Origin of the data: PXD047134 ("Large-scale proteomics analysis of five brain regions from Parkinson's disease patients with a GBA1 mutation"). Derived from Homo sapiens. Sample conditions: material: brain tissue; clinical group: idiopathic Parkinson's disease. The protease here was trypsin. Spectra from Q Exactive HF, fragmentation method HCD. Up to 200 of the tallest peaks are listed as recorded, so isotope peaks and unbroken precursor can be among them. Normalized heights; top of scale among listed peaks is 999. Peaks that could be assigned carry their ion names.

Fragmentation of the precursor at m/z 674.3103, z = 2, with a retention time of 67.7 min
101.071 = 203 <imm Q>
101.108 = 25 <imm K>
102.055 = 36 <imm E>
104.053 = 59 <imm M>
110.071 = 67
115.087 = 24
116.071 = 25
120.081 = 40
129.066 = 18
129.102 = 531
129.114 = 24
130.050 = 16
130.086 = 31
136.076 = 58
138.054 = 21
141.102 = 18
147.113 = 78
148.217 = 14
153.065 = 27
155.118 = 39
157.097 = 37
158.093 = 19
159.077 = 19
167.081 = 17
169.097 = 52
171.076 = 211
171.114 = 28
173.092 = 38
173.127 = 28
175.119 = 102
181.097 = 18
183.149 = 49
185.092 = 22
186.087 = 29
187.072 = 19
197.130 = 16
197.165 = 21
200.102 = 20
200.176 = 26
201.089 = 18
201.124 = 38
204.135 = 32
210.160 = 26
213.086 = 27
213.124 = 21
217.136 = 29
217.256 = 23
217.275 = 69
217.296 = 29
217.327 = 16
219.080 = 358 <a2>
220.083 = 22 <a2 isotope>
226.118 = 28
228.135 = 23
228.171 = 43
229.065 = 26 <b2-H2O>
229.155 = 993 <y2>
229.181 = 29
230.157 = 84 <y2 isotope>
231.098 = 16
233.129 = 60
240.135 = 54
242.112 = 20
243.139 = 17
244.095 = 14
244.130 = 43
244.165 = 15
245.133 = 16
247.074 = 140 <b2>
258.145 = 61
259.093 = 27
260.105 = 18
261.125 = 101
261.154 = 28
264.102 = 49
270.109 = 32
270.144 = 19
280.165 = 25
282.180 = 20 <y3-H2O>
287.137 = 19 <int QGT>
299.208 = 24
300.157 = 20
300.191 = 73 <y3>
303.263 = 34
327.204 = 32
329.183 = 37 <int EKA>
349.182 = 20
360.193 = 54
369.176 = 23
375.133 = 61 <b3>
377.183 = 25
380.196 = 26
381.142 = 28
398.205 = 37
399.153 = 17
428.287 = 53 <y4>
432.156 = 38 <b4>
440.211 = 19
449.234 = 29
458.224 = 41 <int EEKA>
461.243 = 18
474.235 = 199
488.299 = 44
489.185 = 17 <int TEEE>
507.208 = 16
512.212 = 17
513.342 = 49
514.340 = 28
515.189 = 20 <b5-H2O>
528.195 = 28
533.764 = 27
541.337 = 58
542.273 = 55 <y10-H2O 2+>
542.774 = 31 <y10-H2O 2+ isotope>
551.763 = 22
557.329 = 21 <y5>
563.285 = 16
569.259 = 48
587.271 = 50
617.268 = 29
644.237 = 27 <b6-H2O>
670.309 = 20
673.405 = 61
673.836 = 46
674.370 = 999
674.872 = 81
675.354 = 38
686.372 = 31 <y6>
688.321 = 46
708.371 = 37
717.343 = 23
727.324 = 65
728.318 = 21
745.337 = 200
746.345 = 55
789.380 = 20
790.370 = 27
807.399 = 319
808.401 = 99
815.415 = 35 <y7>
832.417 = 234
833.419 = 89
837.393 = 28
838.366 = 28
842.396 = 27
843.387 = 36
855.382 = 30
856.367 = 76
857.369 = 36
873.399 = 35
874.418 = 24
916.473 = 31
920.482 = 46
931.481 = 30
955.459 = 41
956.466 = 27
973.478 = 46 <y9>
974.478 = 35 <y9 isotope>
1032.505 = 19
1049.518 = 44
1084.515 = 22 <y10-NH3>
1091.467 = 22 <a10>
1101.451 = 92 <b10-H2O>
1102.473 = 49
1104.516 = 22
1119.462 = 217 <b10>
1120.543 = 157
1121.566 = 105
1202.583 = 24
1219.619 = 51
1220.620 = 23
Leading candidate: DMQGTEEEKAPL, firm
Chemical formula: C55H90N14O23S | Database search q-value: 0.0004 | From protein: Microtubule-associated protein 2 (MAP2, P11137) | Protein positions: 212-223 | Organism: Homo sapiens | Residues whose order the peaks leave open: D1-M2, P11-L12